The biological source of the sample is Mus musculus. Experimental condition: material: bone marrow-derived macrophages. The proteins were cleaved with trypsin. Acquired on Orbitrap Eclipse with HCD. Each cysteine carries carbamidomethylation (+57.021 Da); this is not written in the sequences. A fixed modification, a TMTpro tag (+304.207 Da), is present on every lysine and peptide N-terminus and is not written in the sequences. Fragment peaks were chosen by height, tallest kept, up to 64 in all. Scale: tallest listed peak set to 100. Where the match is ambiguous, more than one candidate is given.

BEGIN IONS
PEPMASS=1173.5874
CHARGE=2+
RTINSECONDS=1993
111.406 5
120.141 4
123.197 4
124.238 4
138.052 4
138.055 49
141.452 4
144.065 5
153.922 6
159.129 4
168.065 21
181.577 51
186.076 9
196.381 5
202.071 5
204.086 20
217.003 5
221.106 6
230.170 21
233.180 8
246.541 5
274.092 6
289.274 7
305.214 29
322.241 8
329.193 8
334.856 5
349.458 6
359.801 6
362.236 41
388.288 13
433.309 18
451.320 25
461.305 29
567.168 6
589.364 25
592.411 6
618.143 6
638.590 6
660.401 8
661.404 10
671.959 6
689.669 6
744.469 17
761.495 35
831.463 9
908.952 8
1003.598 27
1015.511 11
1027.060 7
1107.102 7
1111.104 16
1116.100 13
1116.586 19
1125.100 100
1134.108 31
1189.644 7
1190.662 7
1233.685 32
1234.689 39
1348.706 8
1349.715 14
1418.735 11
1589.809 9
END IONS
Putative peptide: GVQAGNS[Phospho]DTEGGQPGRK
Estimated probability: 99%
Elemental formula: C81[13C]14H159N26[15N]4O36P | Calculated monoisotopic mass: 2345.1622 Da | Precursor mass error: -0.8 ppm | Share of listed intensity explained: 37% | Residues the ladder does not order: G5-N6, T9-E10, G11-Q13, P14-R16
Peak annotations: 451.320 (y(1)), 761.495 (y(4)), 1003.598 (y(7)), 1233.685 (y(9)), 1348.706 (y(10)), 362.236 (b(1)), 461.305 (b(2)), 589.364 (b(3)), 660.401 (b(4)), 831.463 (b(6)), 744.469 (y(4)-NH3), 1015.511 (b(8)-H3PO4), 433.309 (a(2)), 305.214 (tag ion), 1234.689 (y(9) 13C)